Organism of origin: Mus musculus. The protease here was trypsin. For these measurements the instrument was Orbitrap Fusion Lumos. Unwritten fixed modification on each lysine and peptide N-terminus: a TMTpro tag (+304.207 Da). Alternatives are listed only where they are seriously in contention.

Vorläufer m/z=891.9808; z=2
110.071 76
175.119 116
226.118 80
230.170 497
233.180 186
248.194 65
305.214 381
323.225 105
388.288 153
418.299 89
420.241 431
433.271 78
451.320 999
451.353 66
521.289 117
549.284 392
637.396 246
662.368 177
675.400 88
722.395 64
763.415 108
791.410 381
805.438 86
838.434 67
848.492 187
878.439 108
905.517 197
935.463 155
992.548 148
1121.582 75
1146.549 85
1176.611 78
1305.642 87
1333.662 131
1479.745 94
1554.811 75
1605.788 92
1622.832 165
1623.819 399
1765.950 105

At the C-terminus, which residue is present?
Lysine, i.e. K.

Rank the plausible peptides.
DELESGPNWK (very strong)

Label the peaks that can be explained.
{"451.320": "y1 +K", "637.396": "y2 +W", "848.492": "y4 +PN", "905.517": "y5 +G", "992.548": "y6 +S", "1121.582": "y7 +E", "420.241": "b1 +D", "549.284": "b2 +E", "662.368": "b3 +L", "791.410": "b4 +E", "878.439": "b5 +S", "935.463": "b6 +G", "1146.549": "b8 +PN", "521.289": "a2", "763.415": "a4", "305.214": "cleaved tag"}

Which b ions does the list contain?
b1, b2, b3, b4, b5, b6 and b8.

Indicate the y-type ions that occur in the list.
y1, y2, y4, y5, y6 and y7.